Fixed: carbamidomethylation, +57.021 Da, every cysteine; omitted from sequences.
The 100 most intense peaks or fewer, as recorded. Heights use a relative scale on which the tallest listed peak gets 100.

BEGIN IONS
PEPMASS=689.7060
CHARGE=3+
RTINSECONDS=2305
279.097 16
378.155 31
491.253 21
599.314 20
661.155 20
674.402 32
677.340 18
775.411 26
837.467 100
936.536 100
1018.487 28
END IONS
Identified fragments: y6 (674.402), y7 (837.467), y8 (936.536), b8 (775.411), b10 (1018.487), int. YD (279.097)
Peptide matches:
1. VAAFADTVNELVYDVLISK | probable
Formula: C95H151N21O30; Monoisotopic mass: 2066.0936 Da; Matched intensity: 73%; Bonds covered: 5 of 18; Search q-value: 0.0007; Order not fixed by the main ion series: V1-V8, N9-E10, D14-K19

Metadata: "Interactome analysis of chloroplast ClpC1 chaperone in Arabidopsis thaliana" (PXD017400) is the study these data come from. In terms of species, the sample is from Arabidopsis thaliana. Cleaved with trypsin. The spectra were recorded on Q Exactive.